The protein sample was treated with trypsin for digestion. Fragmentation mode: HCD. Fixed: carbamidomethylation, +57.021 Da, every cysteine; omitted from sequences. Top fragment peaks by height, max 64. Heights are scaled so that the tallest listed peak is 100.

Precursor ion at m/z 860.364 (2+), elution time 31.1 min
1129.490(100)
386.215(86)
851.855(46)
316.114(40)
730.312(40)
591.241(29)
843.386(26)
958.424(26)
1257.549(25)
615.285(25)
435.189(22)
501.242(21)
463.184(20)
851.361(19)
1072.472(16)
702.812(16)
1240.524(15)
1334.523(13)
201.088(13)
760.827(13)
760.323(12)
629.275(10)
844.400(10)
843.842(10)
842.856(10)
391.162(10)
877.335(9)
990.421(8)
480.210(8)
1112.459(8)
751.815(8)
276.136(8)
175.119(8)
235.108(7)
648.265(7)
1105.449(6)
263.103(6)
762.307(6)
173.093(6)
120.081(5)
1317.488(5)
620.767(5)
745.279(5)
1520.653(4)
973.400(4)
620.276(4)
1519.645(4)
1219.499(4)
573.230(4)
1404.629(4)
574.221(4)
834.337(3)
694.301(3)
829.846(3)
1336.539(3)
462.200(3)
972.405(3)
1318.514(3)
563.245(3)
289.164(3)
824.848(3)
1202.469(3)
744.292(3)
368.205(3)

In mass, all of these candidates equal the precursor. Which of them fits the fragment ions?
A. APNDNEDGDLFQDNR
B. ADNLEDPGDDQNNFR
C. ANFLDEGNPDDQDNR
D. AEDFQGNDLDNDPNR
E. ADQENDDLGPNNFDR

D, that is, AEDFQGNDLDNDPNR.

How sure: 99%
Identified fragments: 175.119 [y1+], 289.164 [y2+], 386.215 [y3+], 501.242 [y4+], 615.285 [y5+], 730.312 [y6+], 958.424 [y8+], 1072.472 [y9+], 1129.490 [y10+], 1257.549 [y11+], 629.275 [y11++], 1404.629 [y12+], 702.812 [y12++], 1519.645 [y13+], 760.323 [y13++], 824.848 [y14++], 201.088 [b2+], 316.114 [b3+], 463.184 [b4+], 591.241 [b5+], 648.265 [b6+], 762.307 [b7+], 877.335 [b8+], 990.421 [b9+], 1105.449 [b10+], 1219.499 [b11+], 1334.523 [b12+], 368.205 [y3-H2O+], 1112.459 [y10-NH3+], 1240.524 [y11-NH3+], 620.276 [y11-H2O++], 620.767 [y11-NH3++], 694.301 [y12-NH3++], 751.815 [y13-NH3++], 573.230 [b5-H2O+], 574.221 [b5-NH3+], 744.292 [b7-H2O+], 745.279 [b7-NH3+], 972.405 [b9-H2O+], 973.400 [b9-NH3+], 1202.469 [b11-NH3+], 1317.488 [b12-NH3+], 173.093 [a2+], 435.189 [a4+], 563.245 [a5+], 851.361 [prec-H2O++], 851.855 [prec-NH3++], 235.108 [int. DF-CO], 263.103 [int. DF], 276.136 [int. FQ], 391.162 [int. DFQ], 120.081 [imm. F], 760.827 [y13++ 13C], 1520.653 [y13+ 13C]